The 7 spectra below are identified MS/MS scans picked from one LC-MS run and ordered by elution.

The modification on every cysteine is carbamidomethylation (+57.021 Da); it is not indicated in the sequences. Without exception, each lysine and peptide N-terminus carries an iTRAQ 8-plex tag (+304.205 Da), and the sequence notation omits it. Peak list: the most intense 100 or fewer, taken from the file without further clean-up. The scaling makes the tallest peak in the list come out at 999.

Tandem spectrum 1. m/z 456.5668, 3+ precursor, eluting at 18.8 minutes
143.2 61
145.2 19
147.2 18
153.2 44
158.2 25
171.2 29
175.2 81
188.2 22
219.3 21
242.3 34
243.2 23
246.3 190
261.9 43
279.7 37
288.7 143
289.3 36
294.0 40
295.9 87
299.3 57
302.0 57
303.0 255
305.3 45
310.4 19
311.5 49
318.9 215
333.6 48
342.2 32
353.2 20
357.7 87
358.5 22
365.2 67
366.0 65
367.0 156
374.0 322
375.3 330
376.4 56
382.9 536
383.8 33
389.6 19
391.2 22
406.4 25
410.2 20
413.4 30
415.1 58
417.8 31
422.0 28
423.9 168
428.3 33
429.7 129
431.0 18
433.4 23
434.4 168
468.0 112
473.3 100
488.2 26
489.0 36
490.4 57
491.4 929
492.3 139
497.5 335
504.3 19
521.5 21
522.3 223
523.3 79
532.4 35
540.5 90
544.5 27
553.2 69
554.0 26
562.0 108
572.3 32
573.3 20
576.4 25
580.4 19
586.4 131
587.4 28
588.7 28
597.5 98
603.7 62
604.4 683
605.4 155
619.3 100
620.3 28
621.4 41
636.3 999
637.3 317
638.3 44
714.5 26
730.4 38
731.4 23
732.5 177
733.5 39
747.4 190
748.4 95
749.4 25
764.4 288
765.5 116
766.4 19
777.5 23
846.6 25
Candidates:
* EGLQNM[Oxidation]EAR | confident
Calculated monoisotopic mass: 1366.6818 Da
Protein: Stress-induced-phosphoprotein 1 (Stip1, O35814)
Explained peaks:
- y1, 175.2
- y2, 246.3
- y3, 375.3
- y4, 522.3
- y5, 636.3
- y5²⁺, 318.9
- y6, 764.4
- y6²⁺, 382.9
- y8²⁺, 468.0
- b1, 434.4
- b2, 491.4
- b3, 604.4
- b4, 732.5
- b4²⁺, 367.0
- b5, 846.6
- b5²⁺, 423.9
- b6²⁺, 497.5
- b7²⁺, 562.0
- b8²⁺, 597.5
- y1-NH3, 158.2
- y5-NH3, 619.3
- y6-NH3, 747.4
- b2-H2O, 473.3
- b3-H2O, 586.4
- a3, 576.4
- y3 iso1, 376.4
- b2 iso1, 492.3
- y4 iso1, 523.3
- b3-H2O iso1, 587.4
- b3 iso1, 605.4
- y5-NH3 iso1, 620.3
- y5 iso1, 637.3
- b4 iso1, 733.5
- y6-NH3 iso1, 748.4
- y6 iso1, 765.5

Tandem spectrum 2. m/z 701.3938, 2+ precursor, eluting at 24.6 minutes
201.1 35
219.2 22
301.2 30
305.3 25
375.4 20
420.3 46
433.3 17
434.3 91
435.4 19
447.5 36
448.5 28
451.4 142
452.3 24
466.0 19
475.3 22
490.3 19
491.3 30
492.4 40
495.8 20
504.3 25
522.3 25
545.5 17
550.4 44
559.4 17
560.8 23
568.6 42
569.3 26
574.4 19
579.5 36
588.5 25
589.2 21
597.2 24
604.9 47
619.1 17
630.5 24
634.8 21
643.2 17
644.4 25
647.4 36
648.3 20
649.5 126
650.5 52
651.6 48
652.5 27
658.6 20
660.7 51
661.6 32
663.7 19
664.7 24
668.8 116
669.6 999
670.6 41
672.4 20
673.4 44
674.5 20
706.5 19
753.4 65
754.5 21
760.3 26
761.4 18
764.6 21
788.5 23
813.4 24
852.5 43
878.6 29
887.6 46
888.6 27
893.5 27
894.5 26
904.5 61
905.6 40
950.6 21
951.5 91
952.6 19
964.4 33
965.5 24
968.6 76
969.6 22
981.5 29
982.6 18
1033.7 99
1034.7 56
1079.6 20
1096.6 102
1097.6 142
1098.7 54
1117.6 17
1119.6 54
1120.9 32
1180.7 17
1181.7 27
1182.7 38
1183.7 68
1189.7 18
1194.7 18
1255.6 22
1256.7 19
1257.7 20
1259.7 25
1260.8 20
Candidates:
* EGM[Oxidation]DVVK | probable
Calculated monoisotopic mass: 1400.7795 Da
Protein: Peptidyl-prolyl cis-trans isomerase F, mitochondrial (Ppif, P29117)
Explained peaks:
- y1, 451.4
- y2, 550.4
- y3, 649.5
- y4, 764.6
- y6, 968.6
- b1, 434.3
- b2, 491.3
- b4, 753.4
- b5, 852.5
- b6, 951.5
- y6-H2O, 950.6
- b1 iso1, 435.4
- y1 iso1, 452.3
- y3 iso1, 650.5
- b4 iso1, 754.5
- b6 iso1, 952.6
- y6 iso1, 969.6

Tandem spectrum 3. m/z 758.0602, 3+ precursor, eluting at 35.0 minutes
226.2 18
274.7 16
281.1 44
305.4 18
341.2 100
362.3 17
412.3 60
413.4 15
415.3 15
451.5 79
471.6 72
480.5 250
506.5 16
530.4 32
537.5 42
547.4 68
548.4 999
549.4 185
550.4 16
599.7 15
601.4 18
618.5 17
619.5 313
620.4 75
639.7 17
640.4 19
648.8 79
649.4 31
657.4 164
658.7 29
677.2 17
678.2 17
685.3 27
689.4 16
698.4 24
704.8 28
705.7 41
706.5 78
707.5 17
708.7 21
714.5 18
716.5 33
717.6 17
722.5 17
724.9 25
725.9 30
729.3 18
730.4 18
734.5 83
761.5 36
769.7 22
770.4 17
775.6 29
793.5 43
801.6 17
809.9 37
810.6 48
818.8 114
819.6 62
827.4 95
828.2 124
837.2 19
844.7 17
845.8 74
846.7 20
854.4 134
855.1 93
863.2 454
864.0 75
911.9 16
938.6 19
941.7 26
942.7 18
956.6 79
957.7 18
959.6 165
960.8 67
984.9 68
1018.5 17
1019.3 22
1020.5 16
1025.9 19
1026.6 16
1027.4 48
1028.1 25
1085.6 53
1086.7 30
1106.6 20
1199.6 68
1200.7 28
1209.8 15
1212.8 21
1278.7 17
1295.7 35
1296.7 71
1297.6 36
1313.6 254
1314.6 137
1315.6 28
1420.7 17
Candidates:
* GSGISSYENNPQDAPK | confident
Calculated monoisotopic mass: 2271.1593 Da
Protein: Ectonucleoside triphosphate diphosphohydrolase 3 (Entpd3, A0A0G2K5S7)
Explained peaks:
- y1, 451.5
- y2, 548.4
- y4, 734.5
- y6, 959.6
- y6²⁺, 480.5
- y7²⁺, 537.5
- b5, 706.5
- b6, 793.5
- b7, 956.6
- b8, 1085.6
- b9, 1199.6
- b10, 1313.6
- b10²⁺, 657.4
- b14²⁺, 863.2
- y2-H2O, 530.4
- y4-H2O, 716.5
- y6-H2O, 941.7
- b10-H2O, 1295.7
- b10-NH3, 1296.7
- y3 or b4, 619.5
- b13²⁺ or y12²⁺, 827.4
- b14-H2O²⁺ or b14-NH3²⁺, 854.4
- y2 iso1, 549.4
- b5 iso1, 707.5
- y4-H2O iso1, 717.6
- y6-H2O iso1, 942.7
- b7 iso1, 957.7
- y6 iso1, 960.8
- b8 iso1, 1086.7
- b9 iso1, 1200.7
- b10-NH3 iso1, 1297.6
- b10 iso1, 1314.6

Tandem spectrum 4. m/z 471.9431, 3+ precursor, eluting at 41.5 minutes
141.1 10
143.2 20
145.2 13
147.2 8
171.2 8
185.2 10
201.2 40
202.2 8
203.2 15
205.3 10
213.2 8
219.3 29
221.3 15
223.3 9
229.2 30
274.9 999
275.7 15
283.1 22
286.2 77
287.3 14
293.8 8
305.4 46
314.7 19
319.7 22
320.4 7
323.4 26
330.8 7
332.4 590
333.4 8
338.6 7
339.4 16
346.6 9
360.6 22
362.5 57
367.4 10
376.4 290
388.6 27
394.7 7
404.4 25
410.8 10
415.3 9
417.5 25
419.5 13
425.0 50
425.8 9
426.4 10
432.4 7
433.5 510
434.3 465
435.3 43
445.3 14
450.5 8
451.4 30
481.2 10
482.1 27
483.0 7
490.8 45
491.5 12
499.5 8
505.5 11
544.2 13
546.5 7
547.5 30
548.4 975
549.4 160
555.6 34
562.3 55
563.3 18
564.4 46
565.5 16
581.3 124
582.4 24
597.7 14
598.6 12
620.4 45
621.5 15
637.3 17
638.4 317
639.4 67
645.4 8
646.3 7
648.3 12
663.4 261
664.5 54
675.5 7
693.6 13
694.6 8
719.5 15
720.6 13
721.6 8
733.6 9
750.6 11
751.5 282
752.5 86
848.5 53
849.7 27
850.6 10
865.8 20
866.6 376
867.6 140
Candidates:
* EFGIDPK | confident
Calculated monoisotopic mass: 1412.8125 Da
Protein: Glucose-6-phosphate isomerase (Gpi, Q6P6V0)
Explained peaks:
- y1, 451.4
- y2, 548.4
- y2²⁺, 274.9
- y3, 663.4
- y3²⁺, 332.4
- y5²⁺, 417.5
- y6²⁺, 490.8
- b2, 581.3
- b3, 638.4
- b4, 751.5
- b4²⁺, 376.4
- b5, 866.6
- b3-H2O, 620.4
- b5-H2O, 848.5
- y2 iso1, 549.4
- b2 iso1, 582.4
- b3-H2O iso1, 621.5
- b3 iso1, 639.4
- y3 iso1, 664.5
- b4 iso1, 752.5
- b5-H2O iso1, 849.7
- b5 iso1, 867.6

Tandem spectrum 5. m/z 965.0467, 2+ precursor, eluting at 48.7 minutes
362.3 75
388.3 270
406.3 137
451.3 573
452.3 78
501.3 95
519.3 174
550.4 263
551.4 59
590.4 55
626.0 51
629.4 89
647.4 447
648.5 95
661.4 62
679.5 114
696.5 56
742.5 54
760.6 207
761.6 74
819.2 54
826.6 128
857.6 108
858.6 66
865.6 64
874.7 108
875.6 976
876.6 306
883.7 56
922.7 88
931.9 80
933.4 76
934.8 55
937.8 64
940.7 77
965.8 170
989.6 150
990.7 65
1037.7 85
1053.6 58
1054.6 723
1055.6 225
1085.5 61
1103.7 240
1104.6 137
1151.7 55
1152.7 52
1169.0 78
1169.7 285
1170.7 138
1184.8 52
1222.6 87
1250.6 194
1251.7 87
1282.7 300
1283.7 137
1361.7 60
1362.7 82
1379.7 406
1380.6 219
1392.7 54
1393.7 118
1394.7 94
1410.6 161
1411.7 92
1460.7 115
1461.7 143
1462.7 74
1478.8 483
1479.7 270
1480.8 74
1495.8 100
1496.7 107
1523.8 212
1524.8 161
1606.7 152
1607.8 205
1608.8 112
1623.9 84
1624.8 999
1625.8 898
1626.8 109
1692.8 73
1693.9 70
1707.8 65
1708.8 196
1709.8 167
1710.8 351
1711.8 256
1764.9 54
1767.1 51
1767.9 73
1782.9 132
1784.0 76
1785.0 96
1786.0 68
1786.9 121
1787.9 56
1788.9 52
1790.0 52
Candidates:
* TLQLDNNFEVK | confident
Calculated monoisotopic mass: 1928.0829 Da
Protein: Pre-mRNA-processing factor 19 (Prpf19, Q9JMJ4)
Explained peaks:
- y1, 451.3
- y2, 550.4
- y3, 679.5
- y4, 826.6
- y5, 940.7
- y6, 1054.6
- y7, 1169.7
- y8, 1282.7
- y9, 1410.6
- y10, 1523.8
- b1, 406.3
- b2, 519.3
- b3, 647.4
- b4, 760.6
- b5, 875.6
- b6, 989.6
- b7, 1103.7
- b8, 1250.6
- b9, 1379.7
- b10, 1478.8
- y3-H2O, 661.4
- y7-H2O, 1151.7
- y9-H2O, 1392.7
- b2-H2O, 501.3
- b3-H2O, 629.4
- b4-H2O, 742.5
- b5-H2O, 857.6
- b7-H2O, 1085.5
- b9-H2O, 1361.7
- b9-NH3, 1362.7
- b10-H2O, 1460.7
- b10-NH3, 1461.7
- y1 iso1, 452.3
- y2 iso1, 551.4
- b3 iso1, 648.5
- b4 iso1, 761.6
- b5 iso1, 876.6
- b6 iso1, 990.7
- y6 iso1, 1055.6
- b7 iso1, 1104.6
- y7 iso1, 1170.7
- b8 iso1, 1251.7
- y8 iso1, 1283.7
- b9 iso1, 1380.6
- y9 iso1, 1411.7
- b10-NH3 iso1, 1462.7
- b10 iso1, 1479.7
- y10 iso1, 1524.8

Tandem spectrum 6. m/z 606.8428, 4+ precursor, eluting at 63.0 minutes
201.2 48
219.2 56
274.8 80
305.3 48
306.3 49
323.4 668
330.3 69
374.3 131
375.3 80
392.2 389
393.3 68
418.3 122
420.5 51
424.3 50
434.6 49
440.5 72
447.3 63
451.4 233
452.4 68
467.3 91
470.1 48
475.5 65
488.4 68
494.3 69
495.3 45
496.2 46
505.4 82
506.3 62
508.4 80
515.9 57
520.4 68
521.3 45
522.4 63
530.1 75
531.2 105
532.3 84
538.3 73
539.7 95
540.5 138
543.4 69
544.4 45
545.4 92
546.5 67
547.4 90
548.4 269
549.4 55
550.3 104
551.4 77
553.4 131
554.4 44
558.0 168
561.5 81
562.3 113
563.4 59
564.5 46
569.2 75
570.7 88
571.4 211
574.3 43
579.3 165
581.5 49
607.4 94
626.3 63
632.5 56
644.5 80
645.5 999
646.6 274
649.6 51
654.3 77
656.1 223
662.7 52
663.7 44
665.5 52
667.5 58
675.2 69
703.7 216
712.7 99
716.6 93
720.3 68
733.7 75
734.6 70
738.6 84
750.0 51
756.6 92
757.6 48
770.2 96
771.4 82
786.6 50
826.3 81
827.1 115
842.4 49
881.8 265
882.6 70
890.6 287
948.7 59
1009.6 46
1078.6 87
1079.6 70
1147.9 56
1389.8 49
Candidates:
* SPPFFESLTLDLQPPK | probable
Calculated monoisotopic mass: 2423.3562 Da
Protein: Cytoplasmic aconitate hydratase (Aco1, Q63270)
Explained peaks:
- y1, 451.4
- y2, 548.4
- y3, 645.5
- y3²⁺, 323.4
- y7²⁺, 558.0
- b1, 392.2
- b6, 1009.6
- b6²⁺, 505.4
- b10²⁺, 712.7
- b11²⁺, 770.2
- b12²⁺, 826.3
- b13²⁺, 890.6
- b7-H2O, 1078.6
- b10-H2O²⁺, 703.7
- b13-H2O²⁺, 881.8
- b9²⁺ or y9-H2O²⁺, 656.1
- b1 iso1, 393.3
- y1 iso1, 452.4
- y2 iso1, 549.4
- y3 iso1, 646.6
- b7-H2O iso1, 1079.6

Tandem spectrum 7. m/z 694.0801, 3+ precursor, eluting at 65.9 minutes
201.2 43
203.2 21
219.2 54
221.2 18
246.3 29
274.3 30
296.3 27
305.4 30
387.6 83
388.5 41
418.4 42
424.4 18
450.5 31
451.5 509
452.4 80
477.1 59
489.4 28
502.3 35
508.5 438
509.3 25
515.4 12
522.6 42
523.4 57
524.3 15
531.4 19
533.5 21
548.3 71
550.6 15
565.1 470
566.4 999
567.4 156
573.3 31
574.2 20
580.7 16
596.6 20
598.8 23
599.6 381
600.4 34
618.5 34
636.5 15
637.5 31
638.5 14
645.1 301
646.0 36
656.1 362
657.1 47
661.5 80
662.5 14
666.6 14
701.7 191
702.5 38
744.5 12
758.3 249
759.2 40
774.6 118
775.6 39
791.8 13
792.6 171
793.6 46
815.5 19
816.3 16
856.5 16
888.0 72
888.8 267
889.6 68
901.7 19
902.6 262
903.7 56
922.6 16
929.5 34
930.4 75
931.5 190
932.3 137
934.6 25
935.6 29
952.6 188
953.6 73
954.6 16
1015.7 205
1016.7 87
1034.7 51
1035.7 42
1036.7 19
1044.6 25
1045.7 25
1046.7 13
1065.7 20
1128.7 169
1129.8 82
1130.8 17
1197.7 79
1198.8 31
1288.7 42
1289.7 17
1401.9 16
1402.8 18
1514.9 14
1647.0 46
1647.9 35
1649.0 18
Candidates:
* LAEGVQLLCLIDK | confident
Calculated monoisotopic mass: 2079.2223 Da
Explained peaks:
- y1, 451.5
- y2, 566.4
- y4, 792.6
- y5, 952.6
- y5²⁺, 477.1
- y6, 1065.7
- y6²⁺, 533.5
- b1, 418.4
- b2, 489.4
- b3, 618.5
- b5, 774.6
- b6, 902.6
- b7, 1015.7
- b7²⁺, 508.5
- b8, 1128.7
- b8²⁺, 565.1
- b9, 1288.7
- b9²⁺, 645.1
- b10, 1401.9
- b10²⁺, 701.7
- b11²⁺, 758.3
- y3-H2O, 661.5
- y5-H2O, 934.6
- y5-NH3, 935.6
- y1 iso1, 452.4
- y2 iso1, 567.4
- y3-H2O iso1, 662.5
- y4 iso1, 793.6
- b6 iso1, 903.7
- y5 iso1, 953.6
- b7 iso1, 1016.7
- b8 iso1, 1129.8
- b9 iso1, 1289.7

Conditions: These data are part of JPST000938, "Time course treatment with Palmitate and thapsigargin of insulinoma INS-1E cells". The sample material stems from Rattus rattus. Sample details: material: INS-1E insulinoma cells; strain: INS-1E. Enzyme used for proteolysis: trypsin. Acquired on LTQ Orbitrap Velos with CID. Fragments were measured at unit resolution, so match them within 0.5 m/z.